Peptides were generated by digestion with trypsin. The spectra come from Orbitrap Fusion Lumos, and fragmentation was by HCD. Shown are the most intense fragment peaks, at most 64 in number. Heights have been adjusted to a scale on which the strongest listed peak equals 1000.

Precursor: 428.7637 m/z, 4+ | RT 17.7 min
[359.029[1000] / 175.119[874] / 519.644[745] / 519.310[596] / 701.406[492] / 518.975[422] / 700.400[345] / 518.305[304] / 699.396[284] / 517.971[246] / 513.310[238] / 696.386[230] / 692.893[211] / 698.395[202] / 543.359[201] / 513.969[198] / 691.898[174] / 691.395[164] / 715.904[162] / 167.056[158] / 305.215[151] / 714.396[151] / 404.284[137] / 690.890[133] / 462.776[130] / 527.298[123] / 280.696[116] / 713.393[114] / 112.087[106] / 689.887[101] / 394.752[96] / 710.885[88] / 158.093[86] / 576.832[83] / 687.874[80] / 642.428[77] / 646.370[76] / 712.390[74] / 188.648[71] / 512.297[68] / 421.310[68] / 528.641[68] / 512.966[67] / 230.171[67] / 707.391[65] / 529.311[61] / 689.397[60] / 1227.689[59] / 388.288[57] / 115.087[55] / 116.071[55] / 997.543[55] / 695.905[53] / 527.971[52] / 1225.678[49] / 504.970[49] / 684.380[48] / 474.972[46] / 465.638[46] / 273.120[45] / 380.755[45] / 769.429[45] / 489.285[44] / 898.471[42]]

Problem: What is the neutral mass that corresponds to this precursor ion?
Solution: Mass (neutral) 1711.026 Da, computed as (m/z − 1.00728) × 4.

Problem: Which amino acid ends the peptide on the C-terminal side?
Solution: Arginine (R)

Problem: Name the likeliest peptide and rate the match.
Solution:
- [TMTpro]-VRVETTK[TMTpro]DR - 99%

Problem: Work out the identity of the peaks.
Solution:
ion	m/z
y1 +R	175.119
y5²⁺	462.776
y6²⁺ +E	527.298
y7²⁺ +V	576.832
b1 +[TMTpro]-V	404.284
b2²⁺ +R	280.696
b4²⁺ +VE	394.752
b7³⁺ +TTK[TMTpro]	474.972
b8³⁺ +D	513.310
y1-NH3	158.093
y2-NH3	273.120
y8-NH3²⁺	646.370
b2-NH3	543.359
b3-NH3	642.428
immonium R-NH3	112.087
whole tag	305.215

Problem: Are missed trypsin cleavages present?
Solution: Cleavage did not occur after R2 and K7; the total is 2.

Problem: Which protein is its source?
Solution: Myosin-binding protein C, cardiac-type (Mybpc3, O70468), residues 721 to 729.

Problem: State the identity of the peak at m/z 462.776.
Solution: Ion: y5²⁺. m/z: 462.776. Corresponds to the last 5 residues (TTKDR), charge 2+.

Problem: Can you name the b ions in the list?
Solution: b1, b2, b4, b7 and b8.